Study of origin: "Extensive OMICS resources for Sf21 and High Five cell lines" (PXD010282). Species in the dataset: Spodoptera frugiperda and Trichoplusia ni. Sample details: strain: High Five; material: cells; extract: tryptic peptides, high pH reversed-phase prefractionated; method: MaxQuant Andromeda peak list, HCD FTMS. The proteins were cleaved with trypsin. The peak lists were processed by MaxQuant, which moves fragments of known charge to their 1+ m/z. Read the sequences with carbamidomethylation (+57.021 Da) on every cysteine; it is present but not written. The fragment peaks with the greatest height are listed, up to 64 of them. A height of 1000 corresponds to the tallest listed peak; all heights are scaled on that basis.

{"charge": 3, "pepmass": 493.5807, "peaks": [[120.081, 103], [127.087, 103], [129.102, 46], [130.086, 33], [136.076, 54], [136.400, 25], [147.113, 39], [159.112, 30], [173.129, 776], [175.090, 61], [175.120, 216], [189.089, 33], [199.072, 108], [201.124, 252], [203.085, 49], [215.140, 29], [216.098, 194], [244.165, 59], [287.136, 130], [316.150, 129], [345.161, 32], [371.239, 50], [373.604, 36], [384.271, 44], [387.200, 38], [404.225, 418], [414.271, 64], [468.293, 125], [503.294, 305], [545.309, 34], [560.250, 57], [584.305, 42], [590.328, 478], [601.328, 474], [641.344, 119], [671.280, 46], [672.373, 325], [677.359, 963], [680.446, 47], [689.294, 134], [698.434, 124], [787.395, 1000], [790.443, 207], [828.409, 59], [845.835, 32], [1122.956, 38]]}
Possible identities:
  SQAMAAELSSVTQR	0.99
Modifications: none | Calculated monoisotopic mass: 1477.7195 Da | Intensity explained: 58% | Bonds covered: 9 of 13 | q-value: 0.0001 | From protein: Intersectin-1-like isoform X1 (LOC113491637, A0A7E5V896) | Location: 574-587 | Taxon: Trichoplusia ni | Measured neutral mass: 1477.720 Da | Stretches of unproven order: S1-Q2, M4-A6, T12-Q13
Peak annotations: {"y1": 175.120, "y3": 404.225, "y4": 503.294, "y5": 590.328, "y6": 677.359, "y7": 790.443, "b2": 216.098, "b3": 287.136, "b6": 560.250, "b7": 689.294, "y3-NH3": 387.200, "b2-NH3": 199.072, "b7-H2O": 671.280, "internal LS-CO": 173.129, "internal AM-CO": 175.090, "internal LS": 201.124, "internal AM": 203.085, "internal AMAA": 345.161}